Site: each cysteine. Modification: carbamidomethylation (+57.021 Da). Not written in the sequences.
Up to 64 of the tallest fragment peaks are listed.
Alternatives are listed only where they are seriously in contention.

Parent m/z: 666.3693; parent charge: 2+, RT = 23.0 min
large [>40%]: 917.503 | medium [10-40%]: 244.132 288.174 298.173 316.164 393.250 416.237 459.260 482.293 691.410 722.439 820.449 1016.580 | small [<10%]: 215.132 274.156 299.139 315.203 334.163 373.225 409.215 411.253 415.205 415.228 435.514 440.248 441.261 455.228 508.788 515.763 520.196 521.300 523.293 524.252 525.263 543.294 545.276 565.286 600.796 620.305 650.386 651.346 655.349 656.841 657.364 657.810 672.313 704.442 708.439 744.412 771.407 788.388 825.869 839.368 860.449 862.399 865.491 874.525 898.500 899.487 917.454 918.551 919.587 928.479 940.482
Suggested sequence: IW(+15.99)VPELGQFVK (prob. 75%) or another sequence or form (prob. 25%)
Observed mass: 1330.724 Da
Marked peaks:
m/z 288.17: a2
m/z 316.16: b2
m/z 393.25: y3
m/z 415.23: b3
m/z 459.26: y8++
m/z 508.79: y9++
m/z 521.30: y4
m/z 525.26: int(PELGQ)
m/z 657.36: parent-H2O++
m/z 691.41: y6
m/z 820.45: y7
m/z 899.49: y8-H2O
m/z 917.50: y8
m/z 1016.58: y9

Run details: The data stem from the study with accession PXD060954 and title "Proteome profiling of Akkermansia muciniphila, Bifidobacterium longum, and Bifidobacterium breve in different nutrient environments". The origin of the sample is Akkermansia muciniphila ATCC BAA-835. The sample: strain: ATCC BAA-835; treatment: monoculture; medium: BHI base medium; material: cell pellet; time: 24 h. The proteins underwent trypsin digestion. Tandem mass spectra were obtained on timsTOF Pro.